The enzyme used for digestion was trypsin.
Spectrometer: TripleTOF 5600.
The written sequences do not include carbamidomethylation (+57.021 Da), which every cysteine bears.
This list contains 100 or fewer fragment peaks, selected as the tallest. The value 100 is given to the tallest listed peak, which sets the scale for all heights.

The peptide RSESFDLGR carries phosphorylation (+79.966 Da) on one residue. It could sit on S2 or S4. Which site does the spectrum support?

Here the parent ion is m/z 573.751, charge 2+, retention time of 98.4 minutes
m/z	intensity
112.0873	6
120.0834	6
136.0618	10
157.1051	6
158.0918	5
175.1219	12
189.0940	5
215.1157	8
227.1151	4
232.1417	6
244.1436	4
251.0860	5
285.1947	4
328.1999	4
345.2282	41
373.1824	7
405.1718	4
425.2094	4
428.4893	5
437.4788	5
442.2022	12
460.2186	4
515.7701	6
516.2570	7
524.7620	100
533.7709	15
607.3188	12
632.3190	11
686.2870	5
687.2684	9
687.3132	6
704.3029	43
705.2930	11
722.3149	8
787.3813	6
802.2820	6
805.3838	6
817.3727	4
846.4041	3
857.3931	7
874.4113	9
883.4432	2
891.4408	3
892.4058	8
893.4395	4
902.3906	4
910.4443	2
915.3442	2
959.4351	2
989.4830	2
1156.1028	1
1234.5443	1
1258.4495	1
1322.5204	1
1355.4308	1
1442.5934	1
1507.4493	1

Answer: S4 (RSES[+79.9663]FDLGR). Checked against b2 at 244.1436 and b3 at 373.1824: S4 fits, no fit for S2.

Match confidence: 99%
Assigned peaks:
524.7620  precursor-H3PO4(2+)
704.3029  b6-H3PO4
345.2282  y3
442.2022  b4-H3PO4
175.1219  y1
607.3188  y5
874.4113  b8-H3PO4
892.4058  y8-H3PO4
215.1157  y2-NH3
373.1824  b3
805.3838  y7-H3PO4
802.2820  b6
120.0834  imm(F)
112.0873  imm(R-NH3)
232.1417  y2
158.0918  y1-NH3
817.3727  b7-H3PO4
244.1436  b2
227.1151  b2-NH3
328.1999  y3-NH3
915.3442  b7